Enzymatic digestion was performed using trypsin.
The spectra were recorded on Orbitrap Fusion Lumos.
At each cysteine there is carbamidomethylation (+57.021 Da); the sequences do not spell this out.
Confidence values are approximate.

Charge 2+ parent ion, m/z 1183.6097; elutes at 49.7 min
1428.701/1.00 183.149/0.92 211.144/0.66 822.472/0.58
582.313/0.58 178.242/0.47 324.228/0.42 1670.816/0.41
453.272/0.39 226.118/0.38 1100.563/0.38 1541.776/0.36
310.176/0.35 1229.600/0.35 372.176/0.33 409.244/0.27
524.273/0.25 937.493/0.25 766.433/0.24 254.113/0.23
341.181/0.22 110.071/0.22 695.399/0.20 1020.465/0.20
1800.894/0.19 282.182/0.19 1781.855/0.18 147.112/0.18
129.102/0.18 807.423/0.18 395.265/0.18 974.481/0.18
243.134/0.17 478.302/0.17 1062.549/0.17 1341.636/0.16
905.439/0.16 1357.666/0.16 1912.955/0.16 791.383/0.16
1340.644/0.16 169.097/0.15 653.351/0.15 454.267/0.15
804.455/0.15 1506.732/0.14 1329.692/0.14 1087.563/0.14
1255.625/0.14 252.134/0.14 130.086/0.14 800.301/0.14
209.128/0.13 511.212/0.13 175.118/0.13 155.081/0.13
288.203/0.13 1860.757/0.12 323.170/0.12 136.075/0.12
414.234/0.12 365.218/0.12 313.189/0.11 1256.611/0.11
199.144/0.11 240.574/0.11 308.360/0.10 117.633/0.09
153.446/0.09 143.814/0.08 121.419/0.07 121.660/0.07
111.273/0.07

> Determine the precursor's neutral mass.
Result 2365.205 Da; calc: (m/z − 1.00728) × 2.

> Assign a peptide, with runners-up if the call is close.
ATAPILEEIAQEYDGKIDVYK (high, 99%)

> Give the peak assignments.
[(129.102, "y(1)-H2O"), (130.086, "y(1)-NH3"), (136.075, "Imm-Y"), (147.112, "y(1)"), (155.081, "b(2)-H2O"), (169.097, "internal AP"), (183.149, "internal PI-CO"), (211.144, "internal PI"), (226.118, "b(3)-H2O"), (243.134, "internal LE"), (282.182, "internal API"), (310.176, "y(2)"), (313.189, "a(4)"), (323.170, "b(4)-H2O"), (324.228, "internal PIL"), (341.181, "b(4)"), (372.176, "internal LEE"), (395.265, "internal APIL"), (409.244, "y(3)"), (414.234, "internal DGKI"), (453.272, "internal PILE"), (454.267, "b(5)"), (524.273, "y(4)"), (582.313, "internal PILEE"), (695.399, "internal PILEEI"), (804.455, "y(7)-H2O"), (807.423, "b(8)-H2O"), (822.472, "y(7)"), (937.493, "y(8)"), (1100.563, "y(9)"), (1229.600, "y(10)"), (1340.644, "y(11)-NH3"), (1341.636, "y(11)-NH3 13C"), (1357.666, "y(11)"), (1428.701, "y(12)"), (1541.776, "y(13)"), (1670.816, "y(14)"), (1781.855, "y(15)-H2O"), (1912.955, "y(16)")]

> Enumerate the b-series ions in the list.
b4 and b5.

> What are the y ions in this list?
y1, y2, y3, y4, y7, y8, y9, y10, y11, y12, y13, y14 and y16.

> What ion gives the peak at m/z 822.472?
The annotation at m/z 822.472 is y(7), which stands for the last 7 residues (GKIDVYK), charge 1+.